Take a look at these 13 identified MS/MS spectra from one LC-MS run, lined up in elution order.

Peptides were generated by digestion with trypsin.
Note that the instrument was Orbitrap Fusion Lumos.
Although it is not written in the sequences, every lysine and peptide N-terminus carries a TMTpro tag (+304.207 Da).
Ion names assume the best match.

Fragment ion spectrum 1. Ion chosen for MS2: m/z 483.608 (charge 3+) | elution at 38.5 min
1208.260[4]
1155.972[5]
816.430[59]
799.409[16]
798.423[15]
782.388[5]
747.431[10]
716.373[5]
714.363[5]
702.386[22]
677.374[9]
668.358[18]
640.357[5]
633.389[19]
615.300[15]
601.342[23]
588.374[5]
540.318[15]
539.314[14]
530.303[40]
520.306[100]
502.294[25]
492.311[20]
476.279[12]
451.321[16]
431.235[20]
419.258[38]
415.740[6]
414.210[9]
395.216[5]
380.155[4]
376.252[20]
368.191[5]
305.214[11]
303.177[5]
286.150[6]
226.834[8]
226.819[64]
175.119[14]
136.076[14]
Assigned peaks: 175.12 = y1, 286.15 = y2-NH3, 303.18 = y2, 305.21 = cleaved tag, 414.21 = y3-NH3, 419.26 = b1, 431.24 = y3, 492.31 = a2, 502.29 = b2-H2O, 520.31 = b2, 530.30 = y4, 601.34 = y5, 633.39 = b3, 702.39 = y6, 747.43 = b4, 798.42 = y7-H2O, 799.41 = y7-NH3, 816.43 = y7
Ranked matches: {"NTINTAVQQR": "confident, 99%"}
Neutral mass: 1447.802 Da

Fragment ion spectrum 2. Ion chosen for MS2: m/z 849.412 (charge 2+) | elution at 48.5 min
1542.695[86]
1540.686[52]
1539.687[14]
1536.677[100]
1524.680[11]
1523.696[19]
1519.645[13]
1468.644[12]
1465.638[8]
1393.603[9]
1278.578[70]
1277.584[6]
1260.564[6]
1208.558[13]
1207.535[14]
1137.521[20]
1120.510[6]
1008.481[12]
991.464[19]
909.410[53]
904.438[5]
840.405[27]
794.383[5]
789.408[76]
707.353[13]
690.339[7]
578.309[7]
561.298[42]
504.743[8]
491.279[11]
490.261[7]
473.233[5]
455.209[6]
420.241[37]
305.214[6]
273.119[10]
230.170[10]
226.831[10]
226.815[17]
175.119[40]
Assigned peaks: 175.12 = y1, 273.12 = y2-NH3, 305.21 = cleaved tag, 420.24 = b1, 473.23 = y4-NH3, 490.26 = y4, 491.28 = b2, 561.30 = y5, 578.31 = b3, 690.34 = y6, 707.35 = b4, 789.41 = y7, 794.38 = b5, 840.41 = p-H2O²⁺, 904.44 = y8, 909.41 = b6, 991.46 = y9, 1008.48 = b7, 1120.51 = y10, 1137.52 = b8, 1207.54 = y11, 1208.56 = b9, 1260.56 = y12-H2O, 1277.58 = b10-H2O, 1278.58 = y12, 1523.70 = b12
Ranked matches: {"DASESDVEASLDR": "confident, 99%"}
Neutral mass: 1696.809 Da

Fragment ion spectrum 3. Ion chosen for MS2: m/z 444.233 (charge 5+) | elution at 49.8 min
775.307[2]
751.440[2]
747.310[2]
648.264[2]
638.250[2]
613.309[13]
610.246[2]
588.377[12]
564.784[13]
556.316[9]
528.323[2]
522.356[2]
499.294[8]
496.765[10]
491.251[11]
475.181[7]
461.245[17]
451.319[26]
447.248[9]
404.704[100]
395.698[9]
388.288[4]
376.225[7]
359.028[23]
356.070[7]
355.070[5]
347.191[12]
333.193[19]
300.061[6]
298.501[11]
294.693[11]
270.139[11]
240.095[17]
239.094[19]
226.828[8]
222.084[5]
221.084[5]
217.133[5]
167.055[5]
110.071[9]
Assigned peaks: 110.07 = imm(H), 270.14 = b5³⁺, 294.69 = y2²⁺, 347.19 = b4²⁺, 376.23 = y3²⁺, 395.70 = b5-H2O²⁺, 404.70 = b5²⁺, 451.32 = y1, 461.25 = b6²⁺, 475.18 = internal-PFDD, 491.25 = y5²⁺, 496.77 = b7²⁺, 499.29 = b2, 528.32 = a3, 556.32 = b3, 564.78 = y6²⁺, 588.38 = y2, 613.31 = y7²⁺, 751.44 = y3, 775.31 = internal-PFDDYH
Ranked matches: {"GHGHDLAPFDDYHK": "confident, 99%"}
Neutral mass: 2216.129 Da

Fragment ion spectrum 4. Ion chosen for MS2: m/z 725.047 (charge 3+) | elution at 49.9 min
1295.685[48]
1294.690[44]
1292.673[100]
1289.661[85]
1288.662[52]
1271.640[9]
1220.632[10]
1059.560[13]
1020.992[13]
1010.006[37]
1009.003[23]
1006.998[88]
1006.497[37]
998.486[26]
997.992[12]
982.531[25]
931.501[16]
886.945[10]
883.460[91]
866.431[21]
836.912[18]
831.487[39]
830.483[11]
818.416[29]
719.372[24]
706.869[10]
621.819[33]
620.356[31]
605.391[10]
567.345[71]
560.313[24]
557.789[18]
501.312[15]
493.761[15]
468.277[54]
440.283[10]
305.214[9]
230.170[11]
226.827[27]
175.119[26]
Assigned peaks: 175.12 = y1, 305.21 = cleaved tag, 493.76 = b6²⁺, 501.31 = y4, 557.79 = b7²⁺, 621.82 = b8²⁺, 706.87 = b10²⁺, 719.37 = p-NH3³⁺, 818.42 = y7, 836.91 = b12²⁺, 931.50 = y8, 1059.56 = y9
Ranked matches: {"GREMAHQQIGMEVLNR": "fairly confident, 90%"}
Neutral mass: 2172.119 Da

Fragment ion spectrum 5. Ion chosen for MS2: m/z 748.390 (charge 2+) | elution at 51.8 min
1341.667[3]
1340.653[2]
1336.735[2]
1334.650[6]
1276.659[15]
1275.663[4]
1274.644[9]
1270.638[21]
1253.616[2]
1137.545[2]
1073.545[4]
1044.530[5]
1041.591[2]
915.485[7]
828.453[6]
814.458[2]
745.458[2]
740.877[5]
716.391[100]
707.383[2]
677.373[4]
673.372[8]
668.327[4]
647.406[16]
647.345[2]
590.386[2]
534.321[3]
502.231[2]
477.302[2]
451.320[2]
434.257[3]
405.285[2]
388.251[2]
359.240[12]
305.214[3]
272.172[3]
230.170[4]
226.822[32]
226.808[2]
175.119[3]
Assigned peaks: 175.12 = y1, 305.21 = cleaved tag, 359.24 = y3, 668.33 = b3, 716.39 = p-CH4SO²⁺, 814.46 = b5-CH4SO, 828.45 = y8, 915.49 = y9, 1044.53 = y10, 1073.55 = b8-CH4SO, 1137.55 = b8
Ranked matches: {"M[Oxidation]ESPLGSDLAR": "fairly confident, 90%"}
Neutral mass: 1494.765 Da

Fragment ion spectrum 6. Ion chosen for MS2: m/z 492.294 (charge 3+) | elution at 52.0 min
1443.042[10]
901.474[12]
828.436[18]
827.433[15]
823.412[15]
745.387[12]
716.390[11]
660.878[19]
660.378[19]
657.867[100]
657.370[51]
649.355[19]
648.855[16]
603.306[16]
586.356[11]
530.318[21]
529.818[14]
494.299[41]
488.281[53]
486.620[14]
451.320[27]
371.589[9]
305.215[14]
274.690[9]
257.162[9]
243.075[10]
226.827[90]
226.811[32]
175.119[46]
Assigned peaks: 175.12 = y1, 305.22 = cleaved tag, 486.62 = p-NH3³⁺, 488.28 = y4, 494.30 = b6²⁺, 529.82 = b7²⁺, 586.36 = b8²⁺, 603.31 = y5, 716.39 = y6, 827.43 = y7-NH3, 901.47 = y8
Ranked matches: {"IRGQIDALER": "confident, 99%"}
Neutral mass: 1473.860 Da

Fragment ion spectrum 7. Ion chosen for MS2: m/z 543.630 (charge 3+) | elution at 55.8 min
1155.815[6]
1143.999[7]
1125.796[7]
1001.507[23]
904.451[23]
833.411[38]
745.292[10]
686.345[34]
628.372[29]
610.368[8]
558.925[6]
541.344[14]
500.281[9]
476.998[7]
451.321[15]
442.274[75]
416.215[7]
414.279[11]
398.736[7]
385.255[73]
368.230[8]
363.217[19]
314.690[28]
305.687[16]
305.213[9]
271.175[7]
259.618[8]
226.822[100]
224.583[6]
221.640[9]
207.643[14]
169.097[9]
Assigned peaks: 169.10 = internal-PA, 221.64 = b1²⁺, 271.18 = b2²⁺, 305.21 = cleaved tag, 305.69 = b3-H2O²⁺, 314.69 = b3²⁺, 363.22 = b4²⁺, 368.23 = y3-NH3, 385.26 = y3, 398.74 = b5²⁺, 414.28 = a1, 442.27 = b1, 500.28 = y4, 541.34 = b2, 610.37 = b3-H2O, 628.37 = b3, 686.35 = y6, 833.41 = y7, 904.45 = y8, 1001.51 = y9
Ranked matches: {"HVSPAFGEDPLR": "confident, 99%"}
Neutral mass: 1627.868 Da

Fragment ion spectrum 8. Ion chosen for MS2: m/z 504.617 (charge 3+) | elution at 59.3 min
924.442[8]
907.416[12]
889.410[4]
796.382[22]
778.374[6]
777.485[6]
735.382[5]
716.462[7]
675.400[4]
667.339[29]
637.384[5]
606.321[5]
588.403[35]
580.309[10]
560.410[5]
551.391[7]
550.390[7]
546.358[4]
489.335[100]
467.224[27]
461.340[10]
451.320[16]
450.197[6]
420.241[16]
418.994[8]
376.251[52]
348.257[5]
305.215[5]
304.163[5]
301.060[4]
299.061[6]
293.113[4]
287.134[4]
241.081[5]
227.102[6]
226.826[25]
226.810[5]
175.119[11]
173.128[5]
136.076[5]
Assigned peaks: 136.08 = imm(Y), 175.12 = y1, 287.13 = y2-NH3, 293.11 = internal-YE, 304.16 = y2, 305.22 = cleaved tag, 348.26 = a1, 376.25 = b1, 450.20 = y3-NH3, 461.34 = a2, 467.22 = y3, 489.34 = b2, 560.41 = a3, 580.31 = y4, 588.40 = b3, 667.34 = y5, 716.46 = b4, 778.37 = y6-H2O, 796.38 = y6, 907.42 = y7-NH3, 924.44 = y7
Ranked matches: {"ALVQESIYER": "confident, 99%"}
Neutral mass: 1510.829 Da

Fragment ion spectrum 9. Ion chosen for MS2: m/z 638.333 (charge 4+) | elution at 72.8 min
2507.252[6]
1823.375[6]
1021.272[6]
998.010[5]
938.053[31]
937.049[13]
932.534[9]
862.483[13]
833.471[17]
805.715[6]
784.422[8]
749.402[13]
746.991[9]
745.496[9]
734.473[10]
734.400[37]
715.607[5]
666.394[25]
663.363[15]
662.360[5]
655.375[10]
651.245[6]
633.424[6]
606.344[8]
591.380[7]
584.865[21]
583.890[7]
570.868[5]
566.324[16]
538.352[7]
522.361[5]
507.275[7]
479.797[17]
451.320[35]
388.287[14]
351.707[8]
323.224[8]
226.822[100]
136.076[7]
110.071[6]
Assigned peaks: 136.08 = imm(Y), 451.32 = y1, 507.28 = b2, 591.38 = y3-CH4SO, 606.34 = b3, 655.38 = y3, 663.36 = b4, 734.40 = b5, 784.42 = y4, 833.47 = b6, 932.53 = b7
Ranked matches: {"DSVGAVVM[Oxidation]GPYADLAEGM[Oxidation]K": "confident, 99%"}
Neutral mass: 2549.303 Da

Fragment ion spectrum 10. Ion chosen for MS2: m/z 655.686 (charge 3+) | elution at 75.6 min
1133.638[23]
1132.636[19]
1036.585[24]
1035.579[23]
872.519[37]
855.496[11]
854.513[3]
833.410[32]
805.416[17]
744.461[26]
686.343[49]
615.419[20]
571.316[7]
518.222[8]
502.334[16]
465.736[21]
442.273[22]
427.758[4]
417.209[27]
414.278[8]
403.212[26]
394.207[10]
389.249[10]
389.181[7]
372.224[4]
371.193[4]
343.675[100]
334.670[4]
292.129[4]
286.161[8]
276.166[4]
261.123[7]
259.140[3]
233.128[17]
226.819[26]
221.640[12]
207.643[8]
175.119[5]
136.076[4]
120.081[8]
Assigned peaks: 120.08 = imm(F), 136.08 = imm(Y), 175.12 = y1, 221.64 = b1²⁺, 233.13 = internal-PY-CO, 259.14 = y2-NH3, 261.12 = internal-PY, 276.17 = y2, 286.16 = b2²⁺, 292.13 = internal-YQ, 334.67 = b3-H2O²⁺, 343.68 = b3²⁺, 371.19 = internal-QEI, 372.22 = y3-NH3, 389.18 = internal-PYQ, 389.25 = y3, 414.28 = a1, 417.21 = b4²⁺, 427.76 = y7-H2O²⁺, 442.27 = b1, 465.74 = b5²⁺, 502.33 = y4, 518.22 = internal-PYQE, 571.32 = b2, 615.42 = y5, 686.34 = b3, 744.46 = y6, 805.42 = a4, 833.41 = b4, 854.51 = y7-H2O, 855.50 = y7-NH3, 872.52 = y7, 1035.58 = y8, 1036.59 = y8 isotope, 1132.64 = y9, 1133.64 = y9 isotope
Ranked matches: {"HEDFPYQEILLTR": "confident, 99%"}
Neutral mass: 1964.036 Da

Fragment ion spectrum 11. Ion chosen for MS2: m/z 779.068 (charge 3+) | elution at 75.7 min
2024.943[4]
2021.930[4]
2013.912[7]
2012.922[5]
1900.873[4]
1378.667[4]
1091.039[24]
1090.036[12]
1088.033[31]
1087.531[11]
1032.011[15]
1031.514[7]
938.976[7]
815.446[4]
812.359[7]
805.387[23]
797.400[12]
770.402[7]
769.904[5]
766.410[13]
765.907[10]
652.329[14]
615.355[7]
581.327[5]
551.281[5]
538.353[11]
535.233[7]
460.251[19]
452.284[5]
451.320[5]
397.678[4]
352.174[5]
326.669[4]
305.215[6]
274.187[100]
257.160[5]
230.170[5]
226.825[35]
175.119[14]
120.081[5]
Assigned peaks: 120.08 = imm(F), 175.12 = y1, 257.16 = y2-NH3, 274.19 = y2, 305.22 = cleaved tag, 452.28 = b1, 460.25 = y4, 581.33 = b2, 615.36 = b5²⁺, 765.91 = b7²⁺, 766.41 = b7²⁺ isotope, 769.90 = y10²⁺, 770.40 = y10²⁺ isotope, 797.40 = b4, 805.39 = y7, 815.45 = b8²⁺, 1031.51 = b12²⁺, 1032.01 = b12²⁺ isotope
Ranked matches: {"FETDKWDVMDADVR": "confident, 99%"}
Neutral mass: 2334.182 Da

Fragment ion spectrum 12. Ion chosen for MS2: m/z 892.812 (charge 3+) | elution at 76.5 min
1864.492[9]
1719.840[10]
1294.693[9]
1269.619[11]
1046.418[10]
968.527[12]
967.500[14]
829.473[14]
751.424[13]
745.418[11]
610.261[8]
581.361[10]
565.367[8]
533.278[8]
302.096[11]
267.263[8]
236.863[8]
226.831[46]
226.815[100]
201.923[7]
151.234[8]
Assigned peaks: 302.10 = internal-DGE, 565.37 = y2, 581.36 = b2, 751.42 = y4, 967.50 = y6, 968.53 = b6, 1269.62 = b9, 1294.69 = y9
Ranked matches: {"LYTTNADGELITIDTADNK": "fairly confident, 90%"}
Neutral mass: 2675.414 Da

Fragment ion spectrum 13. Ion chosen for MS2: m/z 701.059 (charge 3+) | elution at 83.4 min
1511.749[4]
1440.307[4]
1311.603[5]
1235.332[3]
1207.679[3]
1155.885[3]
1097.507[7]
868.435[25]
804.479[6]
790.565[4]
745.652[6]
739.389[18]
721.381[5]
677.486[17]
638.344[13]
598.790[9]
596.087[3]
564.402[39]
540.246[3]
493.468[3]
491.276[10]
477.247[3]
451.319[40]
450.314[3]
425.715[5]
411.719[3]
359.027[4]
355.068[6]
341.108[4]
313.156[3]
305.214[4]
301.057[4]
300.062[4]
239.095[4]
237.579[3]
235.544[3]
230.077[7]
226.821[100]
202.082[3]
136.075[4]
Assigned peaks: 136.08 = imm(Y), 305.21 = cleaved tag, 451.32 = y1, 491.28 = b2, 564.40 = y2, 677.49 = y3, 790.57 = y4, 1311.60 = b10
Ranked matches: {"ADDYTGPATDLLLK": "fairly confident, 90%"}
Neutral mass: 2100.155 Da